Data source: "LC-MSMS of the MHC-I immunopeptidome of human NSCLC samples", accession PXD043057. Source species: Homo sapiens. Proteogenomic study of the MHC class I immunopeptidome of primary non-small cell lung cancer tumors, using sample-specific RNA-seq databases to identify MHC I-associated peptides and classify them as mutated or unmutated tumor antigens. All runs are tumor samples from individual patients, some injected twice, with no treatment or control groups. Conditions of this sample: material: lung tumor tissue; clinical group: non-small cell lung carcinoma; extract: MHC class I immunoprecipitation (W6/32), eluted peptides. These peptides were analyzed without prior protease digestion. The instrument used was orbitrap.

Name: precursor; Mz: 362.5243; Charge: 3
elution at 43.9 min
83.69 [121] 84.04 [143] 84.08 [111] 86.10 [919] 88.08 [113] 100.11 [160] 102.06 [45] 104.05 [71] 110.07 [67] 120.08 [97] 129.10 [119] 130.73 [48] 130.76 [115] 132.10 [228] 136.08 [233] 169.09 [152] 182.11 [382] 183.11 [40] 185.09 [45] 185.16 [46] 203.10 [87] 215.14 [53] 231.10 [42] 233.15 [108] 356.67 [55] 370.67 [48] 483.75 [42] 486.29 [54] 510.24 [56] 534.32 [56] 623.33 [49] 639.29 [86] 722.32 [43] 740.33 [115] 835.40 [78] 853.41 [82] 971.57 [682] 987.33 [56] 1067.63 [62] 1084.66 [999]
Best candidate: TETDRHITL (firm)
Calculated mass: 1084.5513 Da; Precursor mass error: -0.2 ppm; Share of listed intensity explained: 35%; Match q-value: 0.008; Protein: Allergin-1 (MILR1, Q7Z6M3); Protein positions: 137-145; Protein's organism: Homo sapiens; Residues the ladder does not order: T1-E2, T3-H6
Fragment annotation:
132.10 → y1
233.15 → y2
231.10 → b2
740.33 → b6
370.67 → b6²⁺
853.41 → b7
215.14 → y2-H2O
483.75 → y8-H2O²⁺
722.32 → b6-H2O
835.40 → b7-H2O
203.10 → a2
510.24 → int(TDRH)
84.04 → imm. E-H2O
86.10 → imm. L/I
102.06 → imm. E
110.07 → imm. H